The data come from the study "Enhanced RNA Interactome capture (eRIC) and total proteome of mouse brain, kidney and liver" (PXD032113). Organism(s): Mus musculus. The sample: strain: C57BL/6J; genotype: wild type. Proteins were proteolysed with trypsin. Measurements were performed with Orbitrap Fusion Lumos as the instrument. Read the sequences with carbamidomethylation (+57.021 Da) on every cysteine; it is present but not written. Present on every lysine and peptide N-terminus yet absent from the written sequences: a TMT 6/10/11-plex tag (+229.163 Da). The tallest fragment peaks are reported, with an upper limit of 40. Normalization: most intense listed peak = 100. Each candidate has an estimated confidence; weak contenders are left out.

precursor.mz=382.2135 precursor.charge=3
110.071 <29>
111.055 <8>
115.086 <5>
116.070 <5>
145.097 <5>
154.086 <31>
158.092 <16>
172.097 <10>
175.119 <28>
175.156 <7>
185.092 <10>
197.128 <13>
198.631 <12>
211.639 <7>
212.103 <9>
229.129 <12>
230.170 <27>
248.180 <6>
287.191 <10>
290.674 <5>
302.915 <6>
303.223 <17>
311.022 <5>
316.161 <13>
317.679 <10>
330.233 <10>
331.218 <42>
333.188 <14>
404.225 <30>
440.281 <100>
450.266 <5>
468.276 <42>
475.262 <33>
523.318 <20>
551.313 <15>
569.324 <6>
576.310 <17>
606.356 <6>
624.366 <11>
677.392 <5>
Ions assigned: 175.119 y1; 333.188 y3; 404.225 y4; 475.262 y5; 576.310 y6; 331.218 b1; 468.276 b2; 569.324 b3; 158.092 y1-NH3; 229.129 y2-NH3; 316.161 y3-NH3; 450.266 b2-H2O; 551.313 b3-H2O; 303.223 a1; 440.281 a2; 110.071 Imm-H; 230.170 cleaved tag
Interpretation: THTTAASAR (0.99)
Modifications: only the fixed ones; Formula: C44[13C]4H82N15[15N]O16; Precursor error: -1.1 ppm; Backbone bonds with an ion: 7 of 8; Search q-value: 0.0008; Protein: Phenylalanine--tRNA ligase alpha subunit (Farsa, Q8C0C7); Protein positions: 326-334; Species: Mus musculus; Measured neutral mass: 1143.619 Da; Order not fixed by the main ion series: S7-A8